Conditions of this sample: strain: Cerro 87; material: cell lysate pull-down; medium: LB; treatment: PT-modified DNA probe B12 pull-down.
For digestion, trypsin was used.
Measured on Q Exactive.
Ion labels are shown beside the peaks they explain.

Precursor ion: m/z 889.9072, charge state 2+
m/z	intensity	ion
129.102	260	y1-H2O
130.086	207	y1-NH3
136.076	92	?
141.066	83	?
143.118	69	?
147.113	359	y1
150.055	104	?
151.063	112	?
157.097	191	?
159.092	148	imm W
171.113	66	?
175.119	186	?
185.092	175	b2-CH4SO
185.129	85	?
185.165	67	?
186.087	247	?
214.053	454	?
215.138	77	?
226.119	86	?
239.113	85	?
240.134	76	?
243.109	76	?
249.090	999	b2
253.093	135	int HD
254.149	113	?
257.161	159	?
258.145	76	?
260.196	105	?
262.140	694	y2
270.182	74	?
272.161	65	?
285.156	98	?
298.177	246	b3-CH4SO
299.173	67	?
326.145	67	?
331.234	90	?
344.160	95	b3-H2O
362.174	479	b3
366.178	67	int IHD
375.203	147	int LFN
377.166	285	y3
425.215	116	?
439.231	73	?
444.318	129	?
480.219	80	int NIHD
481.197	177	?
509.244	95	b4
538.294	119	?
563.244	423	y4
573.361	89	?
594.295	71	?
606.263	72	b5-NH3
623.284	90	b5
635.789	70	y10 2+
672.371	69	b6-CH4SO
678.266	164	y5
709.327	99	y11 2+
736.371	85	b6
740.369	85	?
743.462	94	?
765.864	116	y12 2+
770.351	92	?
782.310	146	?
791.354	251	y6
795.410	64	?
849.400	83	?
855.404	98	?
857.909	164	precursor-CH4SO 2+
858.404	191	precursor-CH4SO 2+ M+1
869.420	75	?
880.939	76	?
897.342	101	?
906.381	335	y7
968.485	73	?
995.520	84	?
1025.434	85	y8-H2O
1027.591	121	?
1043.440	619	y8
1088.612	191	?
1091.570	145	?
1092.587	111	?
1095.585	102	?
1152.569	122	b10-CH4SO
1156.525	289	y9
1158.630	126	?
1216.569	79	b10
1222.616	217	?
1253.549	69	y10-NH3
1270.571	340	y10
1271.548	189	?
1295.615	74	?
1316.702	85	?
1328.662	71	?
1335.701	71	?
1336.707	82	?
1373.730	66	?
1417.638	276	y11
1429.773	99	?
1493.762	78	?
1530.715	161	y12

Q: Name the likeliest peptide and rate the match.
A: {"TM(ox)LFNIHDLDWDDK": 0.99}

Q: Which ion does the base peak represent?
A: Peak at m/z 249.090, assigned b2: the first 2 residues (TM), charge 1+.

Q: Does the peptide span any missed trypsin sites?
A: No.